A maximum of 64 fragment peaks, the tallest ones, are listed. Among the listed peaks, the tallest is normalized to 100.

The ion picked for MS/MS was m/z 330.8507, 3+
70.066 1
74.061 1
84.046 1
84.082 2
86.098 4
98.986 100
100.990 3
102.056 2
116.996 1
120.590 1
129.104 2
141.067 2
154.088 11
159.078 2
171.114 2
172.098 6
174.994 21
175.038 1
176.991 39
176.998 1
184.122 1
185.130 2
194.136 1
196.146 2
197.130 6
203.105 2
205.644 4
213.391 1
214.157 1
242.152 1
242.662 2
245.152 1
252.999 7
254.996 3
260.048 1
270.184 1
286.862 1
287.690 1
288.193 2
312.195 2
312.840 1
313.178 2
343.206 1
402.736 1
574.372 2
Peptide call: GETESKRAL - 0.70 or something else - 0.30
Fragment annotation: 74.06 (immonium T); 84.05 (immonium E-H2O); 84.08 (immonium K-NH3); 86.10 (immonium L/I); 102.06 (immonium E); 159.08 (a2); 185.13 (y2-H2O); 287.69 (y5++); 343.21 (y6-H2O++); 402.74 (y7++); 574.37 (y5)

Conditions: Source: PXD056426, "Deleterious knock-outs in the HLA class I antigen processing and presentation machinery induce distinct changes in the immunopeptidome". Sample organism: Homo sapiens. The study examines how knocking out single genes of the HLA class I antigen processing and presentation machinery (B2M, TAP1, TAP2, TAPBP, IRF2, PDIA3, ERAP1, GANAB, SPPL3, CANX, CALR) in isogenic HAP1 cells changes the presented immunopeptidome compared with wild type cells. Three biological replicates per clone were immunoprecipitated for HLA-I peptides and measured by DDA and DIA, alongside shotgun proteomics. Conditions of this sample: strain: HAP1; material: cultured cells; extract: HLA class I immunopeptides (W6/32 immunoprecipitation). Proteolytic digestion was not part of the sample preparation. The spectra come from Q Exactive HF, and fragmentation was by HCD.